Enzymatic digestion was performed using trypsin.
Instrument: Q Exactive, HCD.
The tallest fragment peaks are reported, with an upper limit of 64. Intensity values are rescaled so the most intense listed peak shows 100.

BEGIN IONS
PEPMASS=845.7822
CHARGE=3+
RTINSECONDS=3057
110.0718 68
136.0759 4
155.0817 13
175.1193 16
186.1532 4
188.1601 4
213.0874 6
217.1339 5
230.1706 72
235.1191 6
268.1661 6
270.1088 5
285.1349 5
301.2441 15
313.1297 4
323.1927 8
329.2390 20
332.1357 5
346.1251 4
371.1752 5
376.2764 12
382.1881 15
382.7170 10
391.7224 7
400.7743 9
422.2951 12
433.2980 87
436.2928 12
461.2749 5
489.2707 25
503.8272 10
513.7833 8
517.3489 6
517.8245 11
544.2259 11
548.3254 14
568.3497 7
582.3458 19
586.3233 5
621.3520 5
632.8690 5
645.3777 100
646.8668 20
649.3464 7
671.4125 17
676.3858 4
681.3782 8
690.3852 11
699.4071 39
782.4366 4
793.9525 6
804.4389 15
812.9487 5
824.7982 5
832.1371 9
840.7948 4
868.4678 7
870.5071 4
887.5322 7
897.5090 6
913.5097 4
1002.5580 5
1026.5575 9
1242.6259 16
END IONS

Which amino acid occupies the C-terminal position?
Residue: lysine (K).

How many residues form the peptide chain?
The peptide has 19 residues.

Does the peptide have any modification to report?
Yes, it is modified: a TMT 6/10/11-plex tag on the N-terminus, carbamidomethylation on C2, deamidation on N17 and a TMT 6/10/11-plex tag on K19.

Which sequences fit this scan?
(tmt)-VC(cam)PLPTTEDPGLPFHPN(deam)GK(tmt), probability 99%

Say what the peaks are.
376.28,y1
433.30,y2
548.33,y3
645.38,y4
323.19,y4^2
782.44,y5
391.72,y5^2
1026.56,y7
513.78,y7^2
329.24,b1
489.27,b2
586.32,b3
699.41,b4
897.51,b6
1242.63,b9
301.24,a1
461.27,a2
671.41,a4
155.08,PG internal
213.09,DP internal
235.12,HP internal
268.17,PGL internal
270.11,DPG internal
285.13,FH internal
346.13,TED internal
371.18,C(cam)PL internal
382.19,PFH internal
544.23,PTTED internal
649.35,PGLPFH internal
110.07,imm H
230.17,whole tag

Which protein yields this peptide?
LanC-like protein 2 (Lancl2, Q9JJK2), residues 50 to 68.

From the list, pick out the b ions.
b1, b2, b3, b4, b6 and b9.